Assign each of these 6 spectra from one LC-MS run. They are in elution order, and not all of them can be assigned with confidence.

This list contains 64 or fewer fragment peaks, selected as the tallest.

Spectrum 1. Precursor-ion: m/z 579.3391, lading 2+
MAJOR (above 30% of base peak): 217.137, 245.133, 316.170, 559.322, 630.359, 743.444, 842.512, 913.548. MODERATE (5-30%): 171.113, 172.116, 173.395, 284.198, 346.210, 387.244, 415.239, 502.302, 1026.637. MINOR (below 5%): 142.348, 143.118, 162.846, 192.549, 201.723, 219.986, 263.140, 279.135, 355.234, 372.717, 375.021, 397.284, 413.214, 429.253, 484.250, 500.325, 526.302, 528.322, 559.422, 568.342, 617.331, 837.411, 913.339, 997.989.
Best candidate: MIAVLAGGVGAAK [firm]
Modified residues: none
Formula: C51H92N14O14S
Mass error: -0.1 ppm
Species: Ferrimicrobium acidiphilum
Peak assignments: 143.118 is int(AV-CO), 171.113 is int(AV), 217.137 is a2+, 245.133 is b2+, 284.198 is int(IAV), 316.170 is b3+, 346.210 is y4+, 355.234 is int(AVLA), 387.244 is a4+, 397.284 is int(IAVL), 415.239 is b4+, 500.325 is a5+, 502.302 is y6+, 528.322 is b5+, 559.322 is y7+, 630.359 is y8+, 743.444 is y9+, 842.512 is y10+, 913.548 is y11+, 1026.637 is y12+

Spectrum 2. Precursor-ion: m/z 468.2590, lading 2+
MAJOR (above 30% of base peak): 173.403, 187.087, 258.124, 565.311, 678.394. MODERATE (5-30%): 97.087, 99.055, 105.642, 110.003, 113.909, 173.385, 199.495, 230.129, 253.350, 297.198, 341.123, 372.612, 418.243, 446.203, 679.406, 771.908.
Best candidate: AWIFATAR [good]
Modified residues: none
Formula: C45H66N12O10
Mass error: +1.0 ppm
Species: Ferrimicrobium acidiphilum
Peak assignments: 230.129 is a2+, 258.124 is b2+, 418.243 is y4+, 565.311 is y5+, 678.394 is y6+

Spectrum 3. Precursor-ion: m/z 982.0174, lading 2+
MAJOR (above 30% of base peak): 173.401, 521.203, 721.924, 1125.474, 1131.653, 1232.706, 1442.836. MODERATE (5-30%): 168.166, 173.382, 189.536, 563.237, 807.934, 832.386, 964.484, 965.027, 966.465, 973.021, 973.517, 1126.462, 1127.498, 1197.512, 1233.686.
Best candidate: FSNGDPLTPADVVFSLKR [tentative]
Peak assignments: 521.203 is b5+, 721.924 is y13++, 832.386 is b8+, 973.021 is precursor-H2O++, 973.517 is precursor-NH3++, 1131.653 is y10+, 1232.706 is y11+, 1442.836 is y13+

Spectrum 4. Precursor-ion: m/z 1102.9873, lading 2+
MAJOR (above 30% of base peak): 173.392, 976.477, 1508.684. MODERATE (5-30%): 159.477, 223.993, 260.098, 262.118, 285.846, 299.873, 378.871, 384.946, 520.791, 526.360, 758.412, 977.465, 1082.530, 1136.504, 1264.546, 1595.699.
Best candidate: NFSFNSPFGAC(cam)PVC(cam)SGLGMR [good]
Modified residues: carbamidomethylation on C11 and carbamidomethylation on C14
Formula: C95H141N27O28S3
Mass error: -0.0 ppm
Species: Ferrimicrobium acidiphilum
Peak assignments: 262.118 is b2+, 976.477 is y9+, 1136.504 is y10+, 1264.546 is y12+, 1508.684 is y14+, 1595.699 is y15+

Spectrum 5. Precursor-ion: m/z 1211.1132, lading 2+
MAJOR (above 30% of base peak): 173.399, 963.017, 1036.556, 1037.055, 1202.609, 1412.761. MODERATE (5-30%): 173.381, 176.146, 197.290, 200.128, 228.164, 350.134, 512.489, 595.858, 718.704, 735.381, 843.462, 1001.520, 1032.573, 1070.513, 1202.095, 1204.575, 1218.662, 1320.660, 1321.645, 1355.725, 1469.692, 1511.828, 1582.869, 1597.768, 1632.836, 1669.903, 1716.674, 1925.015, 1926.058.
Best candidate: AYDFPSASAVGHSVALIELGGGFR [good]
Modified residues: none
Formula: C110H165N29O33
Mass error: -0.3 ppm
Species: Ferrimicrobium acidiphilum
Peak assignments: 350.134 is b3+, 735.381 is y7+, 963.017 is y20++, 1032.573 is y10+, 1036.556 is y21++, 1037.055 is y21++ M+1, 1202.095 is precursor-H2O++, 1202.609 is precursor-NH3++, 1218.662 is y12+, 1355.725 is y13+, 1412.761 is y14+, 1511.828 is y15+, 1582.869 is y16+, 1669.903 is y17+, 1925.015 is y20+

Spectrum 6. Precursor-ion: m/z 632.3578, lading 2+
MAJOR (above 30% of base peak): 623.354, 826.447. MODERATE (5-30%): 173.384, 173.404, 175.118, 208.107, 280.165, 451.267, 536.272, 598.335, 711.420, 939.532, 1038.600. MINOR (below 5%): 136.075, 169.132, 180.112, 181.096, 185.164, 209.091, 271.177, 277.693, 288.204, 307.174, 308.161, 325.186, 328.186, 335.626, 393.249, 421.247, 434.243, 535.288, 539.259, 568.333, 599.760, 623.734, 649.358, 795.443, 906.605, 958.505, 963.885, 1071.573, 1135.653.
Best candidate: QPVLDLFYLR [firm]
Modified residues: none
Formula: C61H94N14O15
Mass error: -1.0 ppm
Species: Ferrimicrobium acidiphilum
Peak assignments: 136.075 is imm(Y), 175.118 is y1+, 208.107 is b2-H2O+, 209.091 is b2-NH3+, 271.177 is y2-NH3+, 288.204 is y2+, 307.174 is b3-H2O+, 308.161 is b3-NH3+, 325.186 is b3+, 328.186 is int(VLD), 421.247 is b4-NH3+, 434.243 is y3-NH3+, 451.267 is y3+, 535.288 is b5-H2O+, 536.272 is b5-NH3+, 568.333 is y9++, 598.335 is y4+, 623.354 is precursor-H2O++, 649.358 is b6-NH3+, 711.420 is y5+, 795.443 is b7-H2O+, 826.447 is y6+, 939.532 is y7+, 958.505 is b8-H2O+, 1038.600 is y8+, 1135.653 is y9+

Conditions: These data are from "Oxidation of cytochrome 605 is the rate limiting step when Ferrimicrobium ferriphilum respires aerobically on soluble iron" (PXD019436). The sample was prepared from Ferrimicrobium acidiphilum DSM 19497. Recorded for this sample: run type: fraction series; strain: DSM 19497; material: cells; fraction: basic reverse phase fraction 03. Digestion enzyme: trypsin. MS/MS on Orbitrap Fusion, fragmentation by HCD.